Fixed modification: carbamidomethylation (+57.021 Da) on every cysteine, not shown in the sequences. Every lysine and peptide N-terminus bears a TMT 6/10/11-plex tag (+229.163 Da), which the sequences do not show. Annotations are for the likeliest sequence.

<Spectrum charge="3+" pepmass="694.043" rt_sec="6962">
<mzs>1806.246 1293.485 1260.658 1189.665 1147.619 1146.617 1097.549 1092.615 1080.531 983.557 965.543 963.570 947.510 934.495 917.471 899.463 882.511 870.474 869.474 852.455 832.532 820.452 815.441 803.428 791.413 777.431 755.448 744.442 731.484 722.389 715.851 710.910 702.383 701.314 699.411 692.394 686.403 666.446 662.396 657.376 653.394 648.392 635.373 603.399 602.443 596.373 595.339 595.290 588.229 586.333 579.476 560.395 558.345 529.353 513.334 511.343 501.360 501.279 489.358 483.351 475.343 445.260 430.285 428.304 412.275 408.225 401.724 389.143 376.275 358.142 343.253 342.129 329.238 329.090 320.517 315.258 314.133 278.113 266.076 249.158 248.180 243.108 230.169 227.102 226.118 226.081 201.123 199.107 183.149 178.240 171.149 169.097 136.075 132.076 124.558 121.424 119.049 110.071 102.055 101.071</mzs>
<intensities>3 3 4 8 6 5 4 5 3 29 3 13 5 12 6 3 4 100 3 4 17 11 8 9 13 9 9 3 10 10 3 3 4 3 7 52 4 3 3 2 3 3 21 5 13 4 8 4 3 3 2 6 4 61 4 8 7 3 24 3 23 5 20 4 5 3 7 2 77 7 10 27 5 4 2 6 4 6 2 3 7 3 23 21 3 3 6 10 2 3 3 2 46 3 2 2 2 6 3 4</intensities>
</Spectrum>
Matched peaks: [(870.474, "b6"), (376.275, "y1"), (529.353, "b3"), (692.394, "y4"), (136.075, "Y immonium"), (983.557, "b7"), (342.129, "int PED"), (475.343, "y2"), (230.169, "cleaved tag"), (635.373, "y3"), (227.102, "int PE"), (430.285, "b2"), (934.495, "y6"), (820.452, "y5"), (199.107, "int PE-CO"), (343.253, "b1"), (755.448, "b5"), (803.428, "y5-NH3"), (511.343, "b3-H2O"), (501.360, "a3"), (315.258, "a1"), (917.471, "y6-NH3"), (1147.619, "b8 M+1"), (278.113, "int YN"), (1146.617, "b8"), (412.275, "b2-H2O"), (1260.658, "b9"), (1097.549, "y7"), (101.071, "Q immonium"), (243.108, "int NQ"), (965.543, "b7-H2O"), (102.055, "E immonium"), (1080.531, "y7-NH3")]
Best hit: ISVPEDIYNQGCVK
P(correct): 0.99
Lower-ranked matches: none found
Mods: only the fixed ones
Formula: C86[13C]8H152N20[15N]2O28S
Calculated mass: 2079.1076 Da
Matched intensity: 65%
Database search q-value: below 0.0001
Protein's organism: Felis catus
Observed mass: 2079.107 Da
Order not fixed by the main ion series: P4-E5

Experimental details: In terms of species, the sample is from Felis catus. The study profiles metabolic reprogramming in the kidneys of domestic cats with spontaneous chronic kidney disease, comparing healthy controls, early-stage (IRIS 1/2) and late-stage (IRIS 3/4) CKD. Renal cortex and medulla proteomes were measured with TMT 6-plex multiplexing, with pooled reference channels in every set, alongside serum metabolomics and tissue RNA-seq. Experimental condition: material: kidney cortex. Proteins were digested with trypsin. The instrument in this experiment was Orbitrap Fusion Lumos.